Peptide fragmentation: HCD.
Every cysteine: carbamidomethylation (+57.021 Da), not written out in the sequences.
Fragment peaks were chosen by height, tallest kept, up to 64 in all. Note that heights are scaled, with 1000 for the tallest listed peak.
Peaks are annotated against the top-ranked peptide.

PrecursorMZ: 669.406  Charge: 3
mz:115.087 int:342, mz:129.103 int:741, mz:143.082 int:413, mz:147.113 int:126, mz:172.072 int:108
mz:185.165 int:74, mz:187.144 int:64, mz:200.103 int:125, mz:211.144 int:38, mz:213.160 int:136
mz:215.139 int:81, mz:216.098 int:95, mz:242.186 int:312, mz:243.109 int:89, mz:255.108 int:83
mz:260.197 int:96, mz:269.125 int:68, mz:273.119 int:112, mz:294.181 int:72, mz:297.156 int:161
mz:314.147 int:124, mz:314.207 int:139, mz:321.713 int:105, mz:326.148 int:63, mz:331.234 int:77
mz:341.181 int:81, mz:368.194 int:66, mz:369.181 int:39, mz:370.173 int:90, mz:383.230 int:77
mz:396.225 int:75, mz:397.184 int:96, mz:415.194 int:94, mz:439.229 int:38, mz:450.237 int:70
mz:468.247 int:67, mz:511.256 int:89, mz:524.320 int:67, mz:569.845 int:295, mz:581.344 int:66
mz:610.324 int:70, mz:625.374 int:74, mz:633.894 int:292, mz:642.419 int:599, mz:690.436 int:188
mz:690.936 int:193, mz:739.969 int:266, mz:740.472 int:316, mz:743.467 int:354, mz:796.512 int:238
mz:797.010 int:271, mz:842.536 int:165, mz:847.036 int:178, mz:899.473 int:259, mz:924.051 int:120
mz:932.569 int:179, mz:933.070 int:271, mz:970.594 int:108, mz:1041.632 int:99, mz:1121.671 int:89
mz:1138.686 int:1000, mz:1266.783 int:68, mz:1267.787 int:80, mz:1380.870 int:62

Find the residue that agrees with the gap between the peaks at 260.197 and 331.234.
The gap is 71.037, which matches alanine (A), residue mass 71.037.

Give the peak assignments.
115.087 (a2), 129.103 (y1-18), 143.082 (b2), 147.113 (y1), 172.072 (GN internal), 185.165 (LV-28 internal), 187.144 (TL-28 internal), 200.103 (b3), 211.144 (PL internal), 213.160 (LV internal), 215.139 (TL internal), 216.098 (NT internal), 242.186 (y2-18), 243.109 (AGN internal), 255.108 (GNT-18 internal), 260.197 (y2), 273.119 (GNT internal), 297.156 (PAQ internal), 314.147 (b4), 314.207 (y3-17), 321.713 (y6^2), 331.234 (y3), 383.230 (PLTA internal), 396.225 (PAQV internal), 397.184 (b5-18), 415.194 (b5), 511.256 (b6-17), 569.845 (y11^2), 610.324 (b7-17), 625.374 (y12-17^2), 633.894 (y12^2), 642.419 (y6), 690.436 (y13^2), 690.936 (y13^2 13C), 739.969 (y14^2), 740.472 (y14^2 13C), 743.467 (y7), 796.512 (y15^2), 797.010 (y15^2 13C), 842.536 (y8), 847.036 (y16^2), 924.051 (y18-17^2), 932.569 (y18^2), 933.070 (y18^2 13C), 970.594 (y9), 1041.632 (y10), 1138.686 (y11), 1266.783 (y12), 1267.787 (y12 13C)

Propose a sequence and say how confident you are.
AAGNTLVLKPAQVTPLTALK
Conf.: confident

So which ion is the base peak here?
The ion at m/z 1138.686 is y11, corresponding to the last 11 residues (PAQVTPLTALK), charge 1+.

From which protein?
Mitochondrial 10-formyltetrahydrofolate dehydrogenase (ALDH1L2, Q3SY69), residues 610 to 629.